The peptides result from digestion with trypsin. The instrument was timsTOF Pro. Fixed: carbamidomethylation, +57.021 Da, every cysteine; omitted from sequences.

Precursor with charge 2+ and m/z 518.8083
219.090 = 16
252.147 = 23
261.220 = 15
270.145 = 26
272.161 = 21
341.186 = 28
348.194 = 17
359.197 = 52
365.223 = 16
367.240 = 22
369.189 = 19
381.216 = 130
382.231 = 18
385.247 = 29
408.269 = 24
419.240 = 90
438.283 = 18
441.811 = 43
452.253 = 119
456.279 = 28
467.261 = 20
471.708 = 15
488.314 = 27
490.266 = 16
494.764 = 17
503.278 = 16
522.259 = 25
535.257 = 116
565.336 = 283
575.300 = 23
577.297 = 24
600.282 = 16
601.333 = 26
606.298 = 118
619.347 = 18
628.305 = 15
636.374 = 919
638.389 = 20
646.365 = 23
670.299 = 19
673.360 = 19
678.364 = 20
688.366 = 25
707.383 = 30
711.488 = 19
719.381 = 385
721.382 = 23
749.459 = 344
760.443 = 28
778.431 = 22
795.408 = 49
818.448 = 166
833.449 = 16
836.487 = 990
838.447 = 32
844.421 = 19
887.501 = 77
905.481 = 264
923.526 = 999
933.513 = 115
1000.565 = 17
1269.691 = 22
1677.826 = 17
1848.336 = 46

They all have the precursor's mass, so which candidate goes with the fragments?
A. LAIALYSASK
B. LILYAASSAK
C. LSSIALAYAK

(C)
How many b and y ions match? 1 for A, 1 for B and 7 for C.

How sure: 99%
Assigned peaks: 270.145 is b3-H2O, 272.161 is internal SIA, 348.194 is internal LAY, 359.197 is internal SSIA, 381.216 is y3, 385.247 is internal SIAL, 452.253 is y4, 565.336 is y5, 619.347 is y6-NH3, 636.374 is y6, 638.389 is b7-H2O, 749.459 is y7, 836.487 is y8, 923.526 is y9
Looks chimeric with: MSVLADCLK (2+, m/z 518.76): 535.257 is y4, 606.298 is y5, 719.381 is y6, 818.448 is y7, 905.481 is y8